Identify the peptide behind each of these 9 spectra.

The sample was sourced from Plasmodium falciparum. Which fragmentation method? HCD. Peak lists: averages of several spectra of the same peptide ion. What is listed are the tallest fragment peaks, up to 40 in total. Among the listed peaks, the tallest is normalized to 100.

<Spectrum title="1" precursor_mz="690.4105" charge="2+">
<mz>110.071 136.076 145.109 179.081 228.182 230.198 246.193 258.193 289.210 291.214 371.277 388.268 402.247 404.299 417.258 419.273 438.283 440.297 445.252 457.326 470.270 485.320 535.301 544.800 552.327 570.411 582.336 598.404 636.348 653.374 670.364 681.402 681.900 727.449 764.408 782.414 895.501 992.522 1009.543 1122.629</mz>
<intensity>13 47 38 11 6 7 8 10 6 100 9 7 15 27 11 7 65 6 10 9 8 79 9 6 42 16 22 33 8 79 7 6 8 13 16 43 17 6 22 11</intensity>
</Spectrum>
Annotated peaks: 291.214 y1+ +K[iTRAQ4plex], 438.283 y2+ +F, 552.327 y3+ +N, 653.374 y4+ +T, 782.414 y5+ +E, 895.501 y6+ +I, 1009.543 y7+ +N, 1122.629 y8+ +L, 258.193 b1+ +[iTRAQ4plex]-I, 371.277 b2+ +L, 485.320 b3+ +N, 598.404 b4+ +I, 727.449 b5+ +E, 535.301 y3-NH3+, 636.348 y4-NH3+, 764.408 y5-H2O+, 992.522 y7-NH3+, 230.198 a1+, 457.326 a3+, 570.411 a4+, 681.402 parent-H2O++, 681.900 parent-NH3++, 145.109 whole tag
Leading candidate: [iTRAQ4plex]-ILNIETNFK[iTRAQ4plex]
Chance of being right: 0.99
Explained intensity: 75%

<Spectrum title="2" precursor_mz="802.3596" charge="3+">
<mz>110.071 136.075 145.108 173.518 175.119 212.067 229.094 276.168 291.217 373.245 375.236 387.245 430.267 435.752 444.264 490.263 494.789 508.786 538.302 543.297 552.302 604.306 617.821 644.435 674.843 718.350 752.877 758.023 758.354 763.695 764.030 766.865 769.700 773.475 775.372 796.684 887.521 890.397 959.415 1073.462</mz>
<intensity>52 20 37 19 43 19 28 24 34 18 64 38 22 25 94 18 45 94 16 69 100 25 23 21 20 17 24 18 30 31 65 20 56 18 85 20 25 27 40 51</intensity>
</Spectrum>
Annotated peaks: 175.119 y1+ +R, 276.168 y2+ +T, 375.236 y3+ +V, 490.263 y4+ +D, 604.306 y5+ +N, 718.350 y6+ +N, 775.372 y7+ +G, 890.397 y8+ +D, 644.435 b3+ +[iTRAQ4plex]-LK[iTRAQ4plex]N, 773.475 b4+ +E, 387.245 b4++, 887.521 b5+ +N, 444.264 b5++, 508.786 b6++ +E, 552.302 b7++ +S, 617.821 b8++ +M, 674.843 b9++ +N, 959.415 y9-H3PO4+, 1073.462 y10-H3PO4+, 435.752 b5-NH3++, 543.297 b7-H2O++, 766.865 b11-H3PO4++, 769.700 parent-H3PO4+++, 796.684 parent-NH3+++, 229.094 internal-NN, 145.108 whole tag
Leading candidate: [iTRAQ4plex]-LK[iTRAQ4plex]NENESMNS[Phospho]DGNNDVTR
Chance of being right: 0.99
Explained intensity: 72%

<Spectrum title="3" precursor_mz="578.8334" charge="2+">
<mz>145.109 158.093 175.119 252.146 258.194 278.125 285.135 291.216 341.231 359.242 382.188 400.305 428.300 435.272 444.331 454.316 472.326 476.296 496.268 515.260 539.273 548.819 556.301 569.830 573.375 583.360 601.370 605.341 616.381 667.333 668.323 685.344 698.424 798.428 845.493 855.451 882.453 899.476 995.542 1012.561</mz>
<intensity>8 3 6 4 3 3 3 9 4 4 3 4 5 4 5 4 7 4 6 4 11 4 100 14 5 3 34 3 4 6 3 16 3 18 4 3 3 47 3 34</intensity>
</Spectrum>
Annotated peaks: 175.119 y1+ +R, 556.301 y4+ +PFH, 685.344 y5+ +E, 798.428 y6+ +L, 899.476 y7+ +T, 258.194 b1+ +[iTRAQ4plex]-L, 359.242 b2+ +T, 472.326 b3+ +L, 601.370 b4+ +E, 698.424 b5+ +P, 845.493 b6+ +F, 158.093 y1-NH3+, 539.273 y4-NH3+, 667.333 y5-H2O+, 668.323 y5-NH3+, 882.453 y7-NH3+, 341.231 b2-H2O+, 454.316 b3-H2O+, 583.360 b4-H2O+, 444.331 a3+, 573.375 a4+, 569.830 parent-H2O++, 285.135 internal-FH, 382.188 internal-PFH, 145.109 whole tag
Leading candidate: [iTRAQ4plex]-LTLEPFHR
Chance of being right: 0.99
Explained intensity: 77%

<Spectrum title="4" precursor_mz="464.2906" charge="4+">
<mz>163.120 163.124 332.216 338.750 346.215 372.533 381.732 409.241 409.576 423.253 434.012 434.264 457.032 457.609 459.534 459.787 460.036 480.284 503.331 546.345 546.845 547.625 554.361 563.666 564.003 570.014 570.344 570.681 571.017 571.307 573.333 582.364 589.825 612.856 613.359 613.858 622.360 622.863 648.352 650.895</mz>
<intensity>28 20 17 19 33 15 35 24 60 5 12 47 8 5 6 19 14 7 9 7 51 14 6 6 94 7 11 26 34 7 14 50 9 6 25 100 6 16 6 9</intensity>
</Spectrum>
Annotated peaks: 338.750 y3++ +LK[iTRAQ4plex]K[iTRAQ4plex], 503.331 y6++ +ISE, 546.845 y7++ +S, 582.364 y8++ +A, 650.895 y9++ +H, 434.264 y9+++, 554.361 b2+ +[iTRAQ4plex]-K[iTRAQ4plex]H, 346.215 b3++ +H, 381.732 b4++ +A, 589.825 b8++, 459.787 parent-H2O++++, 460.036 parent-NH3++++
Leading candidate: [iTRAQ4plex]-K[iTRAQ4plex]HHASISELK[iTRAQ4plex]K[iTRAQ4plex]
Chance of being right: 0.98
Explained intensity: 34%

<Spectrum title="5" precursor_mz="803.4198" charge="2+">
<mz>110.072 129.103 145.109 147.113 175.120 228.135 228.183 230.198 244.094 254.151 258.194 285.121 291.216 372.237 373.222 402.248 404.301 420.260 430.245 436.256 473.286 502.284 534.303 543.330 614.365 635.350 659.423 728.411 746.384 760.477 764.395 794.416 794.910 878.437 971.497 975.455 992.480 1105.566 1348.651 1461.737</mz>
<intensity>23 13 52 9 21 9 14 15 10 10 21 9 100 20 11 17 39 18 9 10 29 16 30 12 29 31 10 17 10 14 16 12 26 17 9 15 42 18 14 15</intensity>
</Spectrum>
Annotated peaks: 291.216 y1+ +K[iTRAQ4plex], 420.260 y2+ +E, 534.303 y3+ +N, 635.350 y4+ +T, 764.395 y5+ +E, 878.437 y6+ +N, 992.480 y7+ +N, 1105.566 y8+ +I, 1348.651 y10+ +NE, 258.194 b1+ +[iTRAQ4plex]-L, 372.237 b2+ +N, 614.365 b4+ +EI, 728.411 b5+ +N, 971.497 b7+ +NE, 402.248 y2-H2O+, 746.384 y5-H2O+, 975.455 y7-NH3+, 230.198 a1+, 473.286 a3+, 794.416 parent-H2O++, 794.910 parent-NH3++, 228.135 internal-IN, 244.094 internal-NE, 145.109 whole tag
Leading candidate: [iTRAQ4plex]-LNEINNETNEK[iTRAQ4plex]
Chance of being right: 0.99
Explained intensity: 71%

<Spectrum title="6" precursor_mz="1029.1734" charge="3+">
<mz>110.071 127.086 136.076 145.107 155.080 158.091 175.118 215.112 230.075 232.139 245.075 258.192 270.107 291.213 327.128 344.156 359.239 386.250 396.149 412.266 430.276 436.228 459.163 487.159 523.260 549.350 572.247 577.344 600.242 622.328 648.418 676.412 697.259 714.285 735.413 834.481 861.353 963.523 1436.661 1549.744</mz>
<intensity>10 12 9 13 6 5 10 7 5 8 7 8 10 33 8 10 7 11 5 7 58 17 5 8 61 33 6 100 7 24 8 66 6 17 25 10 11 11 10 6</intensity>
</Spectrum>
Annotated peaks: 175.118 y1+ +R, 232.139 y2+ +G, 436.228 y4+ +GF, 523.260 y5+ +S, 622.328 y6+ +V, 735.413 y7+ +L, 834.481 y8+ +V, 963.523 y9+ +E, 1436.661 y13+, 1549.744 y14+ +I, 258.192 b1+ +[iTRAQ4plex]-I, 359.239 b2+ +T, 430.276 b3+ +A, 577.344 b4+ +F, 676.412 b5+ +V, 158.091 y1-NH3+, 215.112 y2-NH3+, 412.266 b3-H2O+, 549.350 a4+, 648.418 a5+, 127.086 internal-PG-CO, 155.080 internal-PG, 230.075 internal-ND, 245.075 internal-DE, 270.107 internal-PGD, 327.128 internal-PGDG, 487.159 internal-PGDGC[Carbamidomethyl], 600.242 internal-PGDGC[Carbamidomethyl]L, 145.107 whole tag
Leading candidate: [iTRAQ4plex]-ITAFVPGDGC[Carbamidomethyl]LNFIDENDEVLVSGFGR
Chance of being right: 0.99
Explained intensity: 82%

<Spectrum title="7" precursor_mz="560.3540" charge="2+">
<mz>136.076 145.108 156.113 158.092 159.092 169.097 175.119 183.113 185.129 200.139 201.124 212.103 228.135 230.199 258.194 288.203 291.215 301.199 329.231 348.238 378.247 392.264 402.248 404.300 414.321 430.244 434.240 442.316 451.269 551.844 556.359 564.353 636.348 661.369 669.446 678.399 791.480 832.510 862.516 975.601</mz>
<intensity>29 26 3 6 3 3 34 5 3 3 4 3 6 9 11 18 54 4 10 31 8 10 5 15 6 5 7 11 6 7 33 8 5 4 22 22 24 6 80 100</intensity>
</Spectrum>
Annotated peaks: 175.119 y1+ +R, 288.203 y2+ +L, 451.269 y3+ +Y, 564.353 y4+ +I, 678.399 y5+ +N, 791.480 y6+ +L, 862.516 y7+ +A, 258.194 b1+ +[iTRAQ4plex]-L, 329.231 b2+ +A, 442.316 b3+ +L, 556.359 b4+ +N, 669.446 b5+ +I, 832.510 b6+ +Y, 158.092 y1-NH3+, 434.240 y3-NH3+, 661.369 y5-NH3+, 230.199 a1+, 414.321 a3+, 551.844 parent-NH3++, 185.129 internal-AL, 200.139 internal-LN-CO, 228.135 internal-LN, 136.076 imm Y, 145.108 whole tag
Leading candidate: [iTRAQ4plex]-LALNIYLR
Chance of being right: 0.99
Explained intensity: 60%

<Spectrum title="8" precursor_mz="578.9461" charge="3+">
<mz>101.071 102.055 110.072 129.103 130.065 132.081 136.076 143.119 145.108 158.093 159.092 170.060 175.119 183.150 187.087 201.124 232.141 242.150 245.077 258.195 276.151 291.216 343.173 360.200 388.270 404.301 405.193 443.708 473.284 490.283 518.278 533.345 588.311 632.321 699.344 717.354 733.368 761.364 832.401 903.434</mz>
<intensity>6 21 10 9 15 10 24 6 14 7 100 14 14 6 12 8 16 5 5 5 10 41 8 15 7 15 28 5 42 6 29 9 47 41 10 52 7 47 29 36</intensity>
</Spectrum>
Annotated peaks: 175.119 y1+ +R, 232.141 y2+ +G, 360.200 y3+ +Q, 473.284 y4+ +L, 588.311 y5+ +D, 717.354 y6+ +E, 903.434 y7+ +W, 276.151 b1+ +[iTRAQ4plex]-M, 405.193 b2+ +E, 518.278 b3+ +L, 632.321 b4+ +N, 761.364 b5+ +E, 832.401 b6+ +A, 158.093 y1-NH3+, 343.173 y3-NH3+, 699.344 y6-H2O+, 443.708 y7-NH3++, 490.283 a3+, 733.368 a5+, 242.150 internal-LQ, 245.077 internal-ED, 101.071 imm Q, 102.055 imm E, 159.092 imm W, 145.108 whole tag
Leading candidate: [iTRAQ4plex]-MELNEAWEDLQGR
Chance of being right: 0.99
Explained intensity: 76%

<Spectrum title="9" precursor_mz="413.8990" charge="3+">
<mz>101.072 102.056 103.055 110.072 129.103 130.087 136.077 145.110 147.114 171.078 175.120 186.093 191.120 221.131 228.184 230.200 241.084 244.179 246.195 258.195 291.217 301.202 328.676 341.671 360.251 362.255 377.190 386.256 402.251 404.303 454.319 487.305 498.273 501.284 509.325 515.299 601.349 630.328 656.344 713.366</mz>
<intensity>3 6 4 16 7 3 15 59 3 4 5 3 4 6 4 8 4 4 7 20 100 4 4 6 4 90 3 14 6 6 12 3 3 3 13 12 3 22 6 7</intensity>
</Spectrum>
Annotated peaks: 291.217 y1+ +K[iTRAQ4plex], 362.255 y2+ +A, 509.325 y3+ +F, 258.195 b1+ +[iTRAQ4plex]-I, 386.256 b2+ +Q, 515.299 b3+ +E, 630.328 b4+ +D, 498.273 b3-NH3+, 713.366 b5-H2O+, 230.200 a1+, 487.305 a3+, 101.072 imm Q, 102.056 imm E, 145.110 whole tag
Leading candidate: [iTRAQ4plex]-IQEDTFAK[iTRAQ4plex]
Chance of being right: 0.99
Explained intensity: 71%